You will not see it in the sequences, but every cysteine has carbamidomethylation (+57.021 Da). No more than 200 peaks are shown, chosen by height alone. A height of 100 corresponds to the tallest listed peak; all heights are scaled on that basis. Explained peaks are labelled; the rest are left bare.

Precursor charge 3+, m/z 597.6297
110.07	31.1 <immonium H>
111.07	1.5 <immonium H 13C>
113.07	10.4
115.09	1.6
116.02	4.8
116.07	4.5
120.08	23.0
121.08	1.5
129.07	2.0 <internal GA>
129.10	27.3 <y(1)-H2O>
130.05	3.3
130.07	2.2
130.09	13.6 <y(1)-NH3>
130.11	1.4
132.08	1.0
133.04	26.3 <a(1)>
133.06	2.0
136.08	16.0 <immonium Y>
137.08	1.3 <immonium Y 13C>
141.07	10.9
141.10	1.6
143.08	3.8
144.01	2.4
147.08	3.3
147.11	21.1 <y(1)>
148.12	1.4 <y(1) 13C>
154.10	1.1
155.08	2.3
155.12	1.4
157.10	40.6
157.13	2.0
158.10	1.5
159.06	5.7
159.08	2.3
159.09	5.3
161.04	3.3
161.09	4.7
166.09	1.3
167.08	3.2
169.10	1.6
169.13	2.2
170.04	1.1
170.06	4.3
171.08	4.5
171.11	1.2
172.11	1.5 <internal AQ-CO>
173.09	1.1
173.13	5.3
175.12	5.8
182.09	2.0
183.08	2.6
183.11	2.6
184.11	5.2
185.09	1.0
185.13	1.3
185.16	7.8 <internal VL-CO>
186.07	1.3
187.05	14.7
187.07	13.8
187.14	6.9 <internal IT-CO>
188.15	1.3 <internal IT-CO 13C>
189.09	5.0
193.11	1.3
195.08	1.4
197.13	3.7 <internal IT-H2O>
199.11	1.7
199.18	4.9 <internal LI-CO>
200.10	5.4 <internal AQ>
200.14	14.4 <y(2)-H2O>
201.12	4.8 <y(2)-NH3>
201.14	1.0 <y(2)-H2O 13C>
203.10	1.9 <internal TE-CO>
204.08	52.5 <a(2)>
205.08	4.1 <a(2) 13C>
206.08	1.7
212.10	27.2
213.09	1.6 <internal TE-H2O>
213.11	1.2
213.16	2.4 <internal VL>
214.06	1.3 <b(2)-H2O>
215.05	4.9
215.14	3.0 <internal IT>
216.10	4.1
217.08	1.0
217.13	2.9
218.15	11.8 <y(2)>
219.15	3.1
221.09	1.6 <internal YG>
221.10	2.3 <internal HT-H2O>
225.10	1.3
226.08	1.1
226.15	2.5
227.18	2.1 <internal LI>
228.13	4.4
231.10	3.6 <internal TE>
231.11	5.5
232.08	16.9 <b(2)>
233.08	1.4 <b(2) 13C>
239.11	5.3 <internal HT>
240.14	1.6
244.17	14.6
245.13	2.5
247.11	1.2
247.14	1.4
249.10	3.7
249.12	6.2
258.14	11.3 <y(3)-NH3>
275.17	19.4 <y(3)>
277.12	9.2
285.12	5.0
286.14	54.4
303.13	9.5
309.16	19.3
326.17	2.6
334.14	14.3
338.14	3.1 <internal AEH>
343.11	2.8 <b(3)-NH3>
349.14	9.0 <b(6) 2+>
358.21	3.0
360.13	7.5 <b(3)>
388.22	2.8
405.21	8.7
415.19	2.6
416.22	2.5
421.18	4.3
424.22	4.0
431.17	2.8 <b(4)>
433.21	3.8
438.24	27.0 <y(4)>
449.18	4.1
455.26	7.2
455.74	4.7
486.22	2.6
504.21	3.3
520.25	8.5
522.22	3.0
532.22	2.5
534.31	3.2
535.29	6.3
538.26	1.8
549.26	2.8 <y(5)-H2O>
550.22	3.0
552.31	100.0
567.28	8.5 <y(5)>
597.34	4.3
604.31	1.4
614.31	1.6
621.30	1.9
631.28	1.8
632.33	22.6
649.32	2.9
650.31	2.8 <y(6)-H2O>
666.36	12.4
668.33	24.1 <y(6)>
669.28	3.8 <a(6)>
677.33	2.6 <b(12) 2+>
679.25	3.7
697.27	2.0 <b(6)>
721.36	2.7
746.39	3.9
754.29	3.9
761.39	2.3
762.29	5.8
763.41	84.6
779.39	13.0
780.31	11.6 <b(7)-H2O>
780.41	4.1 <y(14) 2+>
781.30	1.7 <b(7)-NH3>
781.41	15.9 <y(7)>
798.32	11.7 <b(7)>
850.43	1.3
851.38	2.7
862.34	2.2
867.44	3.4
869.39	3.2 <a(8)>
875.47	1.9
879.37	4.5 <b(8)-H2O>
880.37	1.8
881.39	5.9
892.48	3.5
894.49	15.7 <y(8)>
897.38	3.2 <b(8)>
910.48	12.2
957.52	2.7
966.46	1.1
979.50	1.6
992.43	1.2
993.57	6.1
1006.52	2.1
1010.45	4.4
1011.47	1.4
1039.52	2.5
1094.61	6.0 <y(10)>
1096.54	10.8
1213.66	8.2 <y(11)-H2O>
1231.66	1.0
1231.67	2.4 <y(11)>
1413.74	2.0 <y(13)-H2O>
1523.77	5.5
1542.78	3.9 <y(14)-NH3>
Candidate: CAQAEHTVLITEYGAK
Estimated confidence: secure, 99%
PTMs: only the fixed ones | Calculated monoisotopic mass: 1789.8669 Da | Explained intensity: 38% | Order taken from the database: C1-A2

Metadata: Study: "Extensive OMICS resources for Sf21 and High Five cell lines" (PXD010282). Species listed for the study: Spodoptera frugiperda and Trichoplusia ni. Proteins were cut into peptides with trypsin. Fragment m/z values are singly charged equivalents where a charge could be assigned, and as recorded otherwise.